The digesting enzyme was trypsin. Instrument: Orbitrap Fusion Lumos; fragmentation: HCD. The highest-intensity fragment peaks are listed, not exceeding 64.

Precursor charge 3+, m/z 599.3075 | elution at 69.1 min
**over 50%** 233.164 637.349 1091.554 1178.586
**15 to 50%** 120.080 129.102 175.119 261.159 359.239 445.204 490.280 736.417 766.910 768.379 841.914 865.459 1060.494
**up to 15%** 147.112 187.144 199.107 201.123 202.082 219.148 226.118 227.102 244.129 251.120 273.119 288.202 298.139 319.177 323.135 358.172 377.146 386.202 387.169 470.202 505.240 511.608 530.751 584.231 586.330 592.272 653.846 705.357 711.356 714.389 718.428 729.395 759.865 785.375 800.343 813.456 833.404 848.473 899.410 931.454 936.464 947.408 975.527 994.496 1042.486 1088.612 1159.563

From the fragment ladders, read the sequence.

From precursor m/z 599.3075 and charge 3+, the neutral mass comes to 1794.901 Da.

y series | from C-terminus | start H2O + H+ (19.018):
y1 175.119: +156.101 = R
y2 288.202: +113.083 = L/I
y3 359.239: +71.037 = A
y4 490.280: +131.041 = M
y5 637.349: +147.069 = F
y6 736.417: +99.068 = V
y7 865.459: +129.042 = E
y8 994.496: +129.037 = E
y9 1091.554: +97.058 = P
y10 1178.586: +87.032 = S
Last y ion to MH+: 617.32 = an unread stretch

b ladder, read from the N-terminal end, beginning with a proton (1.007):
b2 261.159: +260.152 = maybe F + L/I; order not shown
b 705.357: +444.198 = an unread stretch
b 931.454: +226.097 = maybe E + P; order not shown
b 1060.494: +129.040 = E
b 1159.563: +99.069 = V

Between the cleavages of b 261.159 and y 1178.586, by the precursor mass: 357.17 = an unread stretch

Sequence with mass gaps: <gap 260.152><gap 357.17>SPEEVFMALR. L = Leu or Ile.

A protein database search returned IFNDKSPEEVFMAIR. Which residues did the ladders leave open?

260.152: IF, 260.152 by calculation
357.17: NDK, 357.165 by calculation
Peptide mass: 1794.897 Da (calculated).

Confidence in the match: very strong
Peaks accounted for: y1 +R = 175.119; y2 +I = 288.202; y3 +A = 359.239; y4 +M = 490.280; y5 +F = 637.349; y5++ = 319.177; y6 +V = 736.417; y7 +E = 865.459; y8 +E = 994.496; y9 +P = 1091.554; y10 +S = 1178.586; y11++ +K = 653.846; y12++ +D = 711.356; y13++ +N = 768.379; y14++ +F = 841.914; b2 +IF = 261.159; b6 = 705.357; b8 +PE = 931.454; b9 +E = 1060.494; b9++ = 530.751; b10 +V = 1159.563; y13-NH3++ = 759.865; y14-NH3++ = 833.404; b3-NH3 = 358.172; b7-NH3 = 785.375; b9-H2O = 1042.486; a2 = 233.164; int. PE-CO = 199.107; int. PE = 227.102; int. DK = 244.129; int. FND = 377.146; int. NDKS = 445.204; int. FNDK = 505.240; immonium F = 120.080